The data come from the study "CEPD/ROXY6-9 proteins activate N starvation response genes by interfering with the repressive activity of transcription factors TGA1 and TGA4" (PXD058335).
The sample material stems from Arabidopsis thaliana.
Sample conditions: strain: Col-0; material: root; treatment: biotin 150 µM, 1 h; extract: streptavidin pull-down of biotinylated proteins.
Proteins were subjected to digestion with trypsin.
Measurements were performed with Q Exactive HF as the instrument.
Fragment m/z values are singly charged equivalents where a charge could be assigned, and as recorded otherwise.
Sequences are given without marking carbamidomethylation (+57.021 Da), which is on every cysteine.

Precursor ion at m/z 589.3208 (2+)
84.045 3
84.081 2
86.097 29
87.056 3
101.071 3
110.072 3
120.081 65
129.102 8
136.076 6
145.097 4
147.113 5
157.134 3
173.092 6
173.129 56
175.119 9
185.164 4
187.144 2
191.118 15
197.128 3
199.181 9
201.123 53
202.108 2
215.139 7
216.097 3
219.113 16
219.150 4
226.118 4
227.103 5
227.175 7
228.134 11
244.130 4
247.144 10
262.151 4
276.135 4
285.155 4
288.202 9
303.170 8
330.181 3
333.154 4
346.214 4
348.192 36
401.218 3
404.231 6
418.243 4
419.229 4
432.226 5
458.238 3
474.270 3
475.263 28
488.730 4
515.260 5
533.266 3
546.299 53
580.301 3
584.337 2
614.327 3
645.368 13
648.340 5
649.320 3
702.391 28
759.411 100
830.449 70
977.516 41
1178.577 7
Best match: SLFAGGVAGGVSR (99%)
Elemental formula: C51H84N16O16
Monoisotopic mass: 1176.6251 Da
Bonds covered: 10 of 12
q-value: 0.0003
Labelled peaks:
  175.119 y1
  262.151 y2
  418.243 y4
  475.263 y5
  546.299 y6
  645.368 y7
  702.391 y8
  759.411 y9
  830.449 y10
  977.516 y11
  201.123 b2
  348.192 b3
  419.229 b4
  533.266 b6
  330.181 b3-H2O
  401.218 b4-H2O
  458.238 b5-H2O
  515.260 b6-H2O
  614.327 b7-H2O
  173.129 a2
  191.118 internal FA-CO
  219.113 internal FA
  226.118 internal GVS-H2O
  228.134 internal GVA
  244.130 internal GVS
  276.135 internal FAG
  285.155 internal AGGV
  333.154 internal FAGG
  86.097 immonium L/I
  120.081 immonium F